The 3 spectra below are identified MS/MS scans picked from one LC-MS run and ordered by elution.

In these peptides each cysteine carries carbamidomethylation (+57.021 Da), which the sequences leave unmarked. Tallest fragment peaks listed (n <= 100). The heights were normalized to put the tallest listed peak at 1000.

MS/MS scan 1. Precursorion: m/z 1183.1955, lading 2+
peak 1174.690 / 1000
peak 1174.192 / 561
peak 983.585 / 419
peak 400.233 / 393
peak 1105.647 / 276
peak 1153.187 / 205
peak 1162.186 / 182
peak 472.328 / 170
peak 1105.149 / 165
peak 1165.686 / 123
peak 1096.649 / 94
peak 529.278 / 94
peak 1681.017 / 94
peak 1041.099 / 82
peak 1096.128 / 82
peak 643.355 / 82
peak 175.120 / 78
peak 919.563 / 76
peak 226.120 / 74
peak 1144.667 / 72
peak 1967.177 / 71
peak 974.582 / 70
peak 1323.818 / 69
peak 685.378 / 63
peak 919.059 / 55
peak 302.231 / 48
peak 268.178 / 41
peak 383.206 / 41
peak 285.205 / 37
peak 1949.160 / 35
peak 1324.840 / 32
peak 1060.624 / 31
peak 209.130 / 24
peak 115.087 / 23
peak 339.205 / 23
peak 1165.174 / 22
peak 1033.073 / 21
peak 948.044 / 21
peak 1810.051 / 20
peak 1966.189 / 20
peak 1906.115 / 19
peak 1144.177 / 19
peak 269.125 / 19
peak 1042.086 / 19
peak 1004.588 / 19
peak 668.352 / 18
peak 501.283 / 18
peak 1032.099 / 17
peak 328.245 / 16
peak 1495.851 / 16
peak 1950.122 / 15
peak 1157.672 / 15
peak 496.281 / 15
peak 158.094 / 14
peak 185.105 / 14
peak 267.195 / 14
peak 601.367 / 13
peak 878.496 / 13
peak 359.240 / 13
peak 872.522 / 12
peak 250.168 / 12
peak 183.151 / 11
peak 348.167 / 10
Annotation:
p-NH3++	1174.690
p-H2O++	1174.192
y17++	983.585
b3+	400.233
y4+	472.328
b4+	529.278
y15+	1681.017
y18++	1041.099
b19++	1096.128
y1+	175.120
y16++ isotope	919.563
PQ internal	226.120
y17-H2O++	974.582
y12+	1323.818
b5+	685.378
y16++	919.059
b2-NH3+	268.178
b3-NH3+	383.206
b2+	285.205
y17-NH3+	1949.160
b18++	1060.624
PQI internal	339.205
y17+	1966.189
b5-NH3+	668.352
a4+	501.283
y18-H2O++	1032.099
y1-NH3+	158.094
b2-H2O+	267.195
y5+	601.367
b7-NH3+	878.496
y3+	359.240
y8+	872.522
Shortlist:
1) KRDERPLFPQILASIELLAR (99%)

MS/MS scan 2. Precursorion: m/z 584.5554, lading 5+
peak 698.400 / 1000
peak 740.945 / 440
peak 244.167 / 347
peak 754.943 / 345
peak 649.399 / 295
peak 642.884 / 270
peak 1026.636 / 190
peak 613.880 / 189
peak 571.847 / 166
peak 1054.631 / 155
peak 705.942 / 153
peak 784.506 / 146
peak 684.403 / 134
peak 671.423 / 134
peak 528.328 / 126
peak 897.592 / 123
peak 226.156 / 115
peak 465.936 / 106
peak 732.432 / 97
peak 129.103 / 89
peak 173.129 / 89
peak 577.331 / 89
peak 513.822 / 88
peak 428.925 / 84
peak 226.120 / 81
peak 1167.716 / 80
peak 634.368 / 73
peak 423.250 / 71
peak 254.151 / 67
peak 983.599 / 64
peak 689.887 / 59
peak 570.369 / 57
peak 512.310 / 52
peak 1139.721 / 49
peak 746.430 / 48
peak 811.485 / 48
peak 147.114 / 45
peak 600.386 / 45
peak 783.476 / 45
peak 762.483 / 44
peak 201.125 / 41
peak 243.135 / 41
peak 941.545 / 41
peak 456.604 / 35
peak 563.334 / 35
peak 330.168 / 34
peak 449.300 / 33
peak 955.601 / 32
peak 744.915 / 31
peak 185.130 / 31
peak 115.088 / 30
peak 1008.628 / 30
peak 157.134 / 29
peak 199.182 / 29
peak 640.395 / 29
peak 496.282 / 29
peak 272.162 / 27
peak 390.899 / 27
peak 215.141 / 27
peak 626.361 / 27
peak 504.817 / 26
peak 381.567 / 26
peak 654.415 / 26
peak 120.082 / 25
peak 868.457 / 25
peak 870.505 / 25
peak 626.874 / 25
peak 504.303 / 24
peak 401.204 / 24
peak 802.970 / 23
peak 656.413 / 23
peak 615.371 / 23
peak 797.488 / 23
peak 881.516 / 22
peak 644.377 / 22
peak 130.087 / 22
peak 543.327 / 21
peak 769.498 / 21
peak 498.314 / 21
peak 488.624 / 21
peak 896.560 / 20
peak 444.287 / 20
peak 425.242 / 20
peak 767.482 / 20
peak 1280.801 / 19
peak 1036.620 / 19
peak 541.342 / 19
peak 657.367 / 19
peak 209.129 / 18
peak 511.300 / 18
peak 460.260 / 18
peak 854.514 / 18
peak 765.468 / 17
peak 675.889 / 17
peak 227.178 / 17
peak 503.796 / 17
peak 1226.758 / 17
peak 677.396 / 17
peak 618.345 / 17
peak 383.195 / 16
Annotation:
b11++	698.400
y2+	244.167
b12++	754.943
y12++	649.399
y9+	1026.636
y11++	613.880
y13++	705.942
y7+	784.506
y6+	671.423
b4+	528.328
y8+	897.592
y2-H2O+	226.156
b11+++	465.936
b2++	129.103
SI-CO internal	173.129
b9-NH3++	577.331
y9++	513.822
PQ internal	226.120
b10++	634.368
b10+++	423.250
LAS-H2O internal	254.151
b11-NH3++	689.887
y10++	570.369
b8++	512.310
y10+	1139.721
b12-NH3++	746.430
b13++	811.485
y1+	147.114
y5+	600.386
y14++	762.483
SI internal	201.125
IE internal	243.135
SIE internal	330.168
y8++	449.300
LA internal	185.130
y9-H2O+	1008.628
LA-CO internal	157.134
IL-CO internal	199.182
y12-H2O++	640.395
LAS internal	272.162
b9+++	390.899
IE-CO internal	215.141
y9-H2O++	504.817
imm(F)	120.082
ASIE internal	401.204
b13-NH3++	802.970
b15-H2O++	881.516
y1-NH3+	130.087
y4+	444.287
y7-NH3+	767.482
b5+	657.367
b4-NH3+	511.300
IL internal	227.178
b8-NH3++	503.796
y11+	1226.758
Shortlist:
1) KKRDERPLFPQILASIELLARSLPK (99%)

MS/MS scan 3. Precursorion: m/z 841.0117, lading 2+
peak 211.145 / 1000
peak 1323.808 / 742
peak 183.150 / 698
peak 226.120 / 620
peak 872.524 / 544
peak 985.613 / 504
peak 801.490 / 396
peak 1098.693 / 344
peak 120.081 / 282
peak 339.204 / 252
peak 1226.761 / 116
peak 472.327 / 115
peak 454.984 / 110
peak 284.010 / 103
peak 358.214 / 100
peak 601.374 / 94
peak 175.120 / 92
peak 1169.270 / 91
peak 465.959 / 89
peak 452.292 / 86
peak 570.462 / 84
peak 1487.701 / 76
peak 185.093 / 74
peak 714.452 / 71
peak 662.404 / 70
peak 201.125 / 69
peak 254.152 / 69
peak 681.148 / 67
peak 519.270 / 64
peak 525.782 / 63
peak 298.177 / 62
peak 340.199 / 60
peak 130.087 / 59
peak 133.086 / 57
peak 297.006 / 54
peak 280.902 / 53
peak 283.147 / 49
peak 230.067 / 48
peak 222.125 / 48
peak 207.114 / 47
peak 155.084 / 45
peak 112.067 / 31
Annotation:
b2+	211.145
y12+	1323.808
a2+	183.150
PQ internal	226.120
y8+	872.524
y9+	985.613
y7+	801.490
y10+	1098.693
imm(F)	120.081
PQI internal	339.204
y11+	1226.761
y4+	472.327
b3+	358.214
y5+	601.374
y1+	175.120
PQIL internal	452.292
y6+	714.452
y12++	662.404
SI internal	201.125
b3-H2O+	340.199
Shortlist:
1) PLFPQILASIELLAR (99%)

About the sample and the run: The sample originates from Homo sapiens. Enzyme used for proteolysis: trypsin. Peptides were fragmented with HCD.